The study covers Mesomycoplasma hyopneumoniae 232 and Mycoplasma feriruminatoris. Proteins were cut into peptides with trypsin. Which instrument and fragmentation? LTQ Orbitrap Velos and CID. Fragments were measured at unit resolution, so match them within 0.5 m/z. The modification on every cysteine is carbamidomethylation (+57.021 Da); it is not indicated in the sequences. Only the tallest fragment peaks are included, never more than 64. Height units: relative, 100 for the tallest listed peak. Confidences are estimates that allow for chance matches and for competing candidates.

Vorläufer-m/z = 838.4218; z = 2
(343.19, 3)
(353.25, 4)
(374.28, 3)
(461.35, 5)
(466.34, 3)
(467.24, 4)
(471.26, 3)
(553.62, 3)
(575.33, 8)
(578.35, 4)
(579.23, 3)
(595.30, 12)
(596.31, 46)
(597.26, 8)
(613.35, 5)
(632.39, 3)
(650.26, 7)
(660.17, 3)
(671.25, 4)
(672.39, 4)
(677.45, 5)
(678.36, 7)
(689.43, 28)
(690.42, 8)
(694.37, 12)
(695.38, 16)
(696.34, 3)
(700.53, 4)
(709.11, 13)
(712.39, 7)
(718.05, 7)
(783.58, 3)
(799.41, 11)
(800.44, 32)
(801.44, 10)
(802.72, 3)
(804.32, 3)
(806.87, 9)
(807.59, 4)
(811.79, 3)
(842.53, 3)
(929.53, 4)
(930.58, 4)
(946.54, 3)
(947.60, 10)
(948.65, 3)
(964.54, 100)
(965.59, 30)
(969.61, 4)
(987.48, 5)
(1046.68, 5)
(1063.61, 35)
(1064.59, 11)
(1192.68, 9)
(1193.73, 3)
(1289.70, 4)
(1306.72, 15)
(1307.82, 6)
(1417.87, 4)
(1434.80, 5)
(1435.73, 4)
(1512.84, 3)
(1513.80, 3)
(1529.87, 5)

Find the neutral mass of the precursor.
Applying (m/z − 1.00728) × 2 yields 1674.829 Da.

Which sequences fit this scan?
QLQNEVFQNNSGGIK (0.99)

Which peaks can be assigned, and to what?
b3-NH3 = 353.25 | y4 = 374.28 | y5 = 461.35 | b4-H2O = 466.34 | b4-NH3 = 467.24 | y6 = 575.33 | b5-H2O = 595.30 | b5-NH3 = 596.31 | b5-NH3 isotope = 597.26 | b5 = 613.35 | y7-NH3 = 672.39 | y7 = 689.43 | y7 isotope = 690.42 | b6-H2O = 694.37 | b6-NH3 = 695.38 | b6-NH3 isotope = 696.34 | y13-H2O(2+) = 709.11 | b6 = 712.39 | y13(2+) = 718.05 | y8-H2O = 799.41 | y8-NH3 = 800.44 | y8-NH3 isotope = 801.44 | b7-NH3 = 842.53 | y9-H2O = 946.54 | y9-NH3 = 947.60 | y9-NH3 isotope = 948.65 | y9 = 964.54 | y9 isotope = 965.59 | b8-H2O = 969.61 | b8 = 987.48 | y10-NH3 = 1046.68 | y10 = 1063.61 | y10 isotope = 1064.59 | y11 = 1192.68 | y11 isotope = 1193.73 | y12-NH3 = 1289.70 | y12 = 1306.72 | y12 isotope = 1307.82 | y13 = 1434.80 | y13 isotope = 1435.73 | b14-NH3 = 1512.84 | b14-NH3 isotope = 1513.80

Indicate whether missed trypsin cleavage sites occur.
Missed sites: 0.